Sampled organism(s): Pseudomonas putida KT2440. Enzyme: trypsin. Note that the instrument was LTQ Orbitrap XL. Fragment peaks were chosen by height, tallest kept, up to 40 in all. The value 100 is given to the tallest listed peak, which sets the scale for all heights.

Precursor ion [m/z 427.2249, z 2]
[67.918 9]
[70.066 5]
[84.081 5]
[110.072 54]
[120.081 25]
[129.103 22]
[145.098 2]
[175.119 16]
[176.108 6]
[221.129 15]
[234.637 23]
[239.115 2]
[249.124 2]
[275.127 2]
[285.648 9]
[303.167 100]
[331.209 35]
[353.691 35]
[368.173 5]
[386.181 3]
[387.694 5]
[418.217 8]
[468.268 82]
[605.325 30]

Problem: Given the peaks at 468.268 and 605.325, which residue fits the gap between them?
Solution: Subtraction gives 137.057, which matches the residue mass of histidine (H) (137.059).

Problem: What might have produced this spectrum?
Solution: FTHHGVR [secure, 99%]

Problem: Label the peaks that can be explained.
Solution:
mz,ion
110.072,Imm-H
120.081,Imm-F
175.119,y(1)+
221.129,a(2)+
234.637,y(4)++
239.115,TH internal
249.124,b(2)+
275.127,HH internal
303.167,y(5)++
331.209,y(3)+
353.691,y(6)++
368.173,b(3)-H2O+
386.181,b(3)+
418.217,prec-H2O++
468.268,y(4)+
605.325,y(5)+

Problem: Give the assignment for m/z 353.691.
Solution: m/z 353.691 = y(6)++; the last 6 residues (THHGVR), charge 2+.